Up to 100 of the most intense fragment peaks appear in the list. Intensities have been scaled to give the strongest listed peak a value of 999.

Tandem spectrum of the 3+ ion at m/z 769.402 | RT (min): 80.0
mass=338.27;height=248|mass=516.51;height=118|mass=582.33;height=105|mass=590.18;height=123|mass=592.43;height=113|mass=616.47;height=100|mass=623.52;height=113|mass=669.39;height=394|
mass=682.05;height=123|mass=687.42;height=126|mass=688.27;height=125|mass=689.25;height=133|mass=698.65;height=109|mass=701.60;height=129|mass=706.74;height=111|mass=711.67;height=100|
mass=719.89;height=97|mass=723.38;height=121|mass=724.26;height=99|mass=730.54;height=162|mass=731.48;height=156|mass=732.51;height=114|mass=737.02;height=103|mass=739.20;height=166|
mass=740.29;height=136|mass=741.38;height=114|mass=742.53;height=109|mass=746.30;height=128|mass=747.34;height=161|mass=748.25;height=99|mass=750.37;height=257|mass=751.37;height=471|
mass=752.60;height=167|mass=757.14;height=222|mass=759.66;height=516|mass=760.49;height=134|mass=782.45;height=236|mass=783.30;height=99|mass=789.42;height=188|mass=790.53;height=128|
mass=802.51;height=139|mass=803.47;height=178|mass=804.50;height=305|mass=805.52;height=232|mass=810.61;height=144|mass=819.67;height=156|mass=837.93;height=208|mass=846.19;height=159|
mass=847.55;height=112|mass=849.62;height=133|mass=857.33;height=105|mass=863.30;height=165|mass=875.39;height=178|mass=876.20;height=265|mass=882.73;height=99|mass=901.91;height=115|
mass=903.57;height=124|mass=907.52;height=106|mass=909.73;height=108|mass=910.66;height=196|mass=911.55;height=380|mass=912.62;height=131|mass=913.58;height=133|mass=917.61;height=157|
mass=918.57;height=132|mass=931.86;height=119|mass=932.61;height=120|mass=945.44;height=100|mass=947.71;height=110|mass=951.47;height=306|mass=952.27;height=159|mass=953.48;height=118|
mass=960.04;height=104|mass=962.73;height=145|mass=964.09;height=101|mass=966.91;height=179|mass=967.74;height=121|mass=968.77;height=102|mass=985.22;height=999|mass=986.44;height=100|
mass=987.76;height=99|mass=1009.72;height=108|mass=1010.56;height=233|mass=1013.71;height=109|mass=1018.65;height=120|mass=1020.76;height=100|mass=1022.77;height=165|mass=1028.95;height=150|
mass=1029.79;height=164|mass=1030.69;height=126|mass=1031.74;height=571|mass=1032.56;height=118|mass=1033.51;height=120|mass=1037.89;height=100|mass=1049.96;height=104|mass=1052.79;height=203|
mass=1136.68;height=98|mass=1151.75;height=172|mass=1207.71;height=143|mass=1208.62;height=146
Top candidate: MIEIEKPKVDIVELSEDYR (prob. 0.99)
Modifications: none
Elemental formula: C102H168N24O34S
Intensity explained: 26%
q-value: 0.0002
From protein: DNA-directed RNA polymerase subunit alpha (rpoA, Q18CI5)
Species: Clostridioides difficile
Precursor neutral mass: 2305.184 Da
Stretches of unproven order: M1-I2, E3-I4, K6-D10, E16-D17, Y18-R19
Annotated peaks: 338.27 -> y2; 582.33 -> y4; 669.39 -> y5; 782.45 -> y6; 911.55 -> y7; 1010.56 -> y8; 846.19 -> y14^2; 910.66 -> y15^2; 1031.74 -> y17^2; 616.47 -> b5; 592.43 -> b10^2; 698.65 -> b12^2; 819.67 -> b14^2; 863.30 -> b15^2; 985.22 -> b17^2; 783.30 -> y6 iso1; 912.62 -> y7 iso1

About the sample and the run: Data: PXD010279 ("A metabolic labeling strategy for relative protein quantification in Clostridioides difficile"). Source species: Clostridioides difficile 630. The sample: strain: 630Δerm; material: cells; extract: cytosolic protein fraction; medium: brain heart infusion (BHI) complex medium; time: late exponential phase; internal standard: 15N-labelled cells grown on 15N-CDCM. Digestion protease: trypsin. Fragmentation by CID; spectra measured on LTQ Orbitrap Velos. Fragment tolerance: 0.5 m/z.